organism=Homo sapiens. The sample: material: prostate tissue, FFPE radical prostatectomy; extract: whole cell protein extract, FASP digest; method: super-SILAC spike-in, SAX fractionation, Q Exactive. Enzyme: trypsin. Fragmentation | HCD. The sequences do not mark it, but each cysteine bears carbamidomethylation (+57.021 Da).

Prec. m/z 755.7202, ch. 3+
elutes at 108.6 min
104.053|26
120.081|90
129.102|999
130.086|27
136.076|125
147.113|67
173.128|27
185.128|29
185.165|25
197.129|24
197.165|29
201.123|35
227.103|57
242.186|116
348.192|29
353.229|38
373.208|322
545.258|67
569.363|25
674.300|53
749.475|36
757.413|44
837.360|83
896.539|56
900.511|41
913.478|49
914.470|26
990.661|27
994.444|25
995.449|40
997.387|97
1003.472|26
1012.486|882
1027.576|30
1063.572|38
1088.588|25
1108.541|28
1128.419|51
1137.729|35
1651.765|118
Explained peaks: 147.113 is y1, 373.208 is y3, 545.258 is y5, 674.300 is y6, 837.360 is y7, 997.387 is y8, 1128.419 is y9, 1012.486 is y17++, 242.186 is b2, 1137.729 is b10, 569.363 is b10++, 129.102 is y1-H2O, 130.086 is y1-NH3, 1003.472 is y17-H2O++, 173.128 is int SL-CO, 197.129 is int PV, 201.123 is int SL, 227.103 is int PE, 348.192 is int SLF, 353.229 is int PVR, 104.053 is immonium M, 120.081 is immonium F, 136.076 is immonium Y
Sequence: IKPVRPVSLFMCYEGDPEK (secure)
PTMs: only the fixed ones | Intensity explained: 83% | Cleavages seen: 8 of 18 | Protein's organism: Homo sapiens | Neutral mass: 2264.139 Da